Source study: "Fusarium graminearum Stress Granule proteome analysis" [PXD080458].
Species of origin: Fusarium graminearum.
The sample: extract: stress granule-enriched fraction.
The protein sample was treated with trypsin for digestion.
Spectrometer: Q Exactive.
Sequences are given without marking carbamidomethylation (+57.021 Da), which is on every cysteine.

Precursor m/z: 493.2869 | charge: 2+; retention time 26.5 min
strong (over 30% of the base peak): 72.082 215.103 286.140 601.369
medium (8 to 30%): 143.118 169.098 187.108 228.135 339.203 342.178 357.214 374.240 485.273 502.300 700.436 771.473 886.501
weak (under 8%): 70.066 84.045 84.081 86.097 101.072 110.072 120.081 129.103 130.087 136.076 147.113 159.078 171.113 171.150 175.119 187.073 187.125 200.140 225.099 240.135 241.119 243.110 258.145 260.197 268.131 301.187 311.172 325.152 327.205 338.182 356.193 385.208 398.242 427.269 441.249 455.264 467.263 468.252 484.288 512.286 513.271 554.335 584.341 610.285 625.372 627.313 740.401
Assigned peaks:
72.082  V immonium
84.045  Q-NH3 immonium
84.081  K-NH3 immonium
86.097  L/I immonium
101.072  Q immonium
129.103  y1-H2O
130.087  y1-NH3
143.118  int(AV-CO)
147.113  y1
159.078  int(DA-CO)
171.113  int(AV)
187.073  int(DA)
187.108  a2
200.140  int(VQ-CO)
215.103  b2
228.135  int(VQ)
243.110  int(QN)
258.145  a3
260.197  y2
268.131  b3-H2O
286.140  b3
301.187  y5 2+
327.205  int(VVQ)
342.178  int(VQN)
356.193  int(QNI)
357.214  y3-NH3
374.240  y3
385.208  b4
398.242  int(AVVQ)
441.249  int(VVQN)
455.264  int(VQNI)
484.288  precursor-H2O 2+
485.273  y4-NH3
502.300  y4
584.341  y5-NH3
601.369  y5
700.436  y6
771.473  y7
886.501  y8
Peptide: VDAVVQNIK
Certainty: 0.99
Could also be: none
Modifications: none | Elemental formula: C43H76N12O14 | Precursor mass error: -1.2 ppm | Backbone bonds with an ion: 8 of 8 | Organism: Gibberella zeae | Observed mass: 984.559 Da | Order taken from the database: none